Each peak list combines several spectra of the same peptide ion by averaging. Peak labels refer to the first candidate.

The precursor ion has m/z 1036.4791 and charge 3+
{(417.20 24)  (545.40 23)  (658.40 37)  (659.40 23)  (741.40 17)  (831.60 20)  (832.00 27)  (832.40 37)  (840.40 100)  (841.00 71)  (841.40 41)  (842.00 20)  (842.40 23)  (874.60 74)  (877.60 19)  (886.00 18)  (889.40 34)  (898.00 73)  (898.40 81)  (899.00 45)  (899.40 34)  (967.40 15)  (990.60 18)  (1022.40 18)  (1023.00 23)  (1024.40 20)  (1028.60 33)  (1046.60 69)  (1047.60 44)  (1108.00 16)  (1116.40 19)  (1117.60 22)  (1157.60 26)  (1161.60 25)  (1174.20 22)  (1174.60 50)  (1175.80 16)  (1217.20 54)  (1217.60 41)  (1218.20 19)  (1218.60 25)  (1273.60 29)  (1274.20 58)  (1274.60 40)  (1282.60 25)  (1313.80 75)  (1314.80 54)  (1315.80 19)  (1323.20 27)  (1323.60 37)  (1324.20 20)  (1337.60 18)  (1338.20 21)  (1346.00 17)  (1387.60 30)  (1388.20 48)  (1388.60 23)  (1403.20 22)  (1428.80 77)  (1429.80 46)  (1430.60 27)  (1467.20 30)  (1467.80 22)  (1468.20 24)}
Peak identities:
417.20 → y(3)
545.40 → y(4)
658.40 → y(5)
874.60 → y(7)
1046.60 → y(9)
1174.60 → y(10)
1337.60 → y(11)
741.40 → y(13)^2
840.40 → y(15)^2
898.40 → y(16)^2
1116.40 → y(20)^2
1217.20 → y(22)^2
1323.60 → y(24)^2
1387.60 → y(25)^2
877.60 → b(7)
1313.80 → b(11)
1428.80 → b(12)
886.00 → b(16)^2
967.40 → b(17)^2
1117.60 → b(20)^2
1346.00 → b(24)^2
1467.20 → b(26)^2
1157.60 → y(10)-17
831.60 → y(15)-18^2
1047.60 → y(9) M+1
1314.80 → b(11) M+1
1429.80 → b(12) M+1
Possible peptides: {"FWEVISDEHGIDPTGSYQGDSELQLER": "99%"}
Modified residues: none; Chemical formula: C136H199N35O49; Share of listed intensity explained: 50%

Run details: Taxon: Danio rerio. The experiment used CID for fragmentation. Fragments were measured at unit resolution, so match them within 0.5 m/z.